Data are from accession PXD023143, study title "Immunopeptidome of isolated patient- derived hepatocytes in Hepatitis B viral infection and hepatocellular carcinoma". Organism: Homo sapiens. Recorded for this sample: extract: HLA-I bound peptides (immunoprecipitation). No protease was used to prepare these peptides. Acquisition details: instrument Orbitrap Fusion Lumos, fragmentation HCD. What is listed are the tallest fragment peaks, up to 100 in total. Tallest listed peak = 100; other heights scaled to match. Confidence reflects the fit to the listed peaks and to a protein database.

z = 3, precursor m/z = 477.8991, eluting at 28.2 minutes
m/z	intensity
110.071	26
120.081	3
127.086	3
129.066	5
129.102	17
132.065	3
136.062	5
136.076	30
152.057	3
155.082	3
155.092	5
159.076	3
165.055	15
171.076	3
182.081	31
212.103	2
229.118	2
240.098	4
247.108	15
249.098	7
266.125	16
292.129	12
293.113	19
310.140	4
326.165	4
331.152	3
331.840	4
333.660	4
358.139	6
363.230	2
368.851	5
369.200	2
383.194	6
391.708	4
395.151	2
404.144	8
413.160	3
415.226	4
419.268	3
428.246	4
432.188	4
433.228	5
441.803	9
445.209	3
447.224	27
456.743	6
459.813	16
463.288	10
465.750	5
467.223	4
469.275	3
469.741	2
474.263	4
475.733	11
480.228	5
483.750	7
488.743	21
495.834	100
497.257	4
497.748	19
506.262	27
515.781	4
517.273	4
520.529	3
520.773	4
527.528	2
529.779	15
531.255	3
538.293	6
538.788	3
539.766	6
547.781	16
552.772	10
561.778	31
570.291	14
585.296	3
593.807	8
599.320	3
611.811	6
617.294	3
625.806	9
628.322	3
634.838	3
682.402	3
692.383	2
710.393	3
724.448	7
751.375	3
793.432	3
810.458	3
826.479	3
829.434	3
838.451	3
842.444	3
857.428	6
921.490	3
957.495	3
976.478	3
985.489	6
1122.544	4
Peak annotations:
y1+ +Y 182.081
y2+ +Q 310.140
b2+ +HQ 266.125
b3+ +M(ox) 413.160
b5++ +PR 333.660
b6++ +V 383.194
b7++ +Q 447.224
b8++ +T 497.748
b9+ +Q 1122.544
b9++ 561.778
b10++ +Q 625.806
y2-H2O+ 292.129
y2-NH3+ 293.113
b2-NH3+ 249.098
b3-H2O+ 395.151
b8-H2O+ 976.478
b8-H2O++ 488.743
b9-H2O++ 552.772
b10-NH3++ 617.294
int(PRVQTQ) 710.393
Imm-H 110.071
Imm-Y 136.076
Peptide call: HQM(ox)PRVQTQQY [99%]
From protein: Protein transport protein Sec31A (SEC31A, O94979); Location: 821-831